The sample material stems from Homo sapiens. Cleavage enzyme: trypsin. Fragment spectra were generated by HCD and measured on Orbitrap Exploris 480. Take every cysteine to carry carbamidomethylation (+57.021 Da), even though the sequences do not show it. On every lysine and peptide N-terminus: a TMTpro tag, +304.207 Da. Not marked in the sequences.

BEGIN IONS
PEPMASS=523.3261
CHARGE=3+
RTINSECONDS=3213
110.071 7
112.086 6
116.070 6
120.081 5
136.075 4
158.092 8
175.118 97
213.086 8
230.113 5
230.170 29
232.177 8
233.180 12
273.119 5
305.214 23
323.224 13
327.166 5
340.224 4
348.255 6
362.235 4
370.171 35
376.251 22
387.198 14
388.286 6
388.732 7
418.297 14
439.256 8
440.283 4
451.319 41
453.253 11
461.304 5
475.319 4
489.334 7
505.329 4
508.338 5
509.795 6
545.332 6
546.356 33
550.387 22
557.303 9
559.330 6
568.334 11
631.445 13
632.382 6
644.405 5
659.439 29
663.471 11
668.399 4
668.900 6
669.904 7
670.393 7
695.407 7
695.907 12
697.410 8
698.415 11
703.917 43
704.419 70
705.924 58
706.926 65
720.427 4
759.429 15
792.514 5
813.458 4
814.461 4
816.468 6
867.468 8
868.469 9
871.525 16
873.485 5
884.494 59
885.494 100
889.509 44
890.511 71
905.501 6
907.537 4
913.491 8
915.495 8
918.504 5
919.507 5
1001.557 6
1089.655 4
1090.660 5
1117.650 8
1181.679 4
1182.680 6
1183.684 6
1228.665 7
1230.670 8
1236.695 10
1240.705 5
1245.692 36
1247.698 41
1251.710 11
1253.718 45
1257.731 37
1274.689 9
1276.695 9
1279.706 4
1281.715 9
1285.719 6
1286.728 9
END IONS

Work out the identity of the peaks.
y1: 451.319
y2: 550.387
y3: 663.471
y4: 792.514
y5: 907.537
b1: 418.297
b2: 505.329
b4²⁺: 388.732
b5: 905.501
b5²⁺: 453.253
b6²⁺: 509.795
b7: 1117.650
b7²⁺: 559.330
y5-NH3: 890.511
b3-NH3: 644.405
b4-NH3: 759.429
b6-NH3: 1001.557
a7: 1089.655
imm. R-NH3: 112.086
cleaved tag: 305.214
a7 13C: 1090.660

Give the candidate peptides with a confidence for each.
LSRDELVK
Est. probability: 99%
Also possible: none found

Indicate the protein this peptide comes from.
Collagen alpha-1(VI) chain (COL6A1, P12109), residues 645 to 652.

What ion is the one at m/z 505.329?
The ion at m/z 505.329 is b2, corresponding to the first 2 residues (LS), charge 1+.

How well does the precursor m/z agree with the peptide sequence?
The computed m/z is 523.3270; the error is therefore -1.6 ppm.

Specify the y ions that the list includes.
y1, y2, y3, y4 and y5.